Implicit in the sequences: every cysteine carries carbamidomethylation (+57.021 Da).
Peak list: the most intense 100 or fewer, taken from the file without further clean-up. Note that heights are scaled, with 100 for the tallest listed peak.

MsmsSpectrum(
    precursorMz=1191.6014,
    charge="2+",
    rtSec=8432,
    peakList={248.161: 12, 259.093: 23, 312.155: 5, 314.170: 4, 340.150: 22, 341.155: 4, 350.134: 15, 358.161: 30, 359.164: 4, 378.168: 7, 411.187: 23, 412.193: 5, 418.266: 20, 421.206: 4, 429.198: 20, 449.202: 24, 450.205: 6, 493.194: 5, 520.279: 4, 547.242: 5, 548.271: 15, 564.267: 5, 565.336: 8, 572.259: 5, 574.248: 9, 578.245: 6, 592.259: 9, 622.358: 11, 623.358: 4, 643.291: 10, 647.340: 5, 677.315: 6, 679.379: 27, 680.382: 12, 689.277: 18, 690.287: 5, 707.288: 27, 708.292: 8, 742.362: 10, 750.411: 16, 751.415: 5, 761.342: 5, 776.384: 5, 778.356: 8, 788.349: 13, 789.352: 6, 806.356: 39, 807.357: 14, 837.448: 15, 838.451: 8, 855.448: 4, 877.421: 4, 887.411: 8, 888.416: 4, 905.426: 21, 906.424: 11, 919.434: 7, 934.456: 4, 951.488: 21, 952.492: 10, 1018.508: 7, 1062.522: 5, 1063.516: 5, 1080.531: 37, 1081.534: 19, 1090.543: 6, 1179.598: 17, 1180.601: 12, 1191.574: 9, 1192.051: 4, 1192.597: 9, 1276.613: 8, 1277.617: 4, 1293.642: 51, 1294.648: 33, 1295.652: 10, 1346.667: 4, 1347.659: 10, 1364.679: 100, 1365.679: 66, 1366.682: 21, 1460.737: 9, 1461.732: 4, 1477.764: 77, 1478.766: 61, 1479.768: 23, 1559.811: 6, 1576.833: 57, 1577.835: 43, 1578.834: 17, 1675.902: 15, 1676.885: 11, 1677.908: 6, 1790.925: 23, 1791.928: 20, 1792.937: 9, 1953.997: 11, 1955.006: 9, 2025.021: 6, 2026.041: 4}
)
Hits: {"EEVAYDVVIANVENSAGGFGITK": "good, 90%"}
Elemental formula: C105H164N26O37 | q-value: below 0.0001 | From protein: TIGR00282 family metallophosphoesterase (aq_1794, O67663) | Organism: Aquifex aeolicus | Precursor neutral mass: 2381.188 Da | Order taken from the database: G20-I21, T22-K23
Assigned peaks: 248.161 is y2; 418.266 is y4; 565.336 is y5; 622.358 is y6; 679.379 is y7; 750.411 is y8; 837.448 is y9; 951.488 is y10; 1080.531 is y11; 1179.598 is y12; 1293.642 is y13; 1364.679 is y14; 1477.764 is y15; 1576.833 is y16; 1675.902 is y17; 1790.925 is y18; 1953.997 is y19; 2025.021 is y20; 259.093 is b2; 358.161 is b3; 429.198 is b4; 592.259 is b5; 707.288 is b6; 806.356 is b7; 905.426 is b8; 1018.508 is b9; 934.456 is y10-NH3; 1062.522 is y11-H2O; 1276.613 is y13-NH3; 1346.667 is y14-H2O; 1347.659 is y14-NH3; 1460.737 is y15-NH3; 1559.811 is y16-NH3; 340.150 is b3-H2O; 411.187 is b4-H2O; 574.248 is b5-H2O; 689.277 is b6-H2O; 788.349 is b7-H2O; 887.411 is b8-H2O; 564.267 is a5; 778.356 is a7; 314.170 is internal DVV; 350.134 is internal AYD; 378.168 is internal YDV; 449.202 is internal VAYD; 341.155 is b3-H2O M+1; 359.164 is b3 M+1; 412.193 is b4-H2O M+1; 450.205 is internal VAYD M+1; 623.358 is y6 M+1; 680.382 is y7 M+1; 708.292 is b6 M+1; 751.415 is y8 M+1; 789.352 is b7-H2O M+1; 807.357 is b7 M+1; 838.451 is y9 M+1; 888.416 is b8-H2O M+1; 906.424 is b8 M+1; 952.492 is y10 M+1; 1063.516 is y11-H2O M+1; 1081.534 is y11 M+1; 1180.601 is y12 M+1; 1277.617 is y13-NH3 M+1; 1294.648 is y13 M+1; 1295.652 is y13 M+2; 1365.679 is y14 M+1; 1366.682 is y14 M+2; 1461.732 is y15-NH3 M+1; 1478.766 is y15 M+1; 1479.768 is y15 M+2; 1577.835 is y16 M+1; 1578.834 is y16 M+2; 1791.928 is y18 M+1; 1792.937 is y18 M+2; 1955.006 is y19 M+1; 2026.041 is y20 M+1

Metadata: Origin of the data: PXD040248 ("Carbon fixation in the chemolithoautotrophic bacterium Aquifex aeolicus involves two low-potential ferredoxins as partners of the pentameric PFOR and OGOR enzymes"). Biological source: Aquifex aeolicus. Cleavage enzyme: trypsin. Mass spectrometer Q Exactive, fragmentation HCD.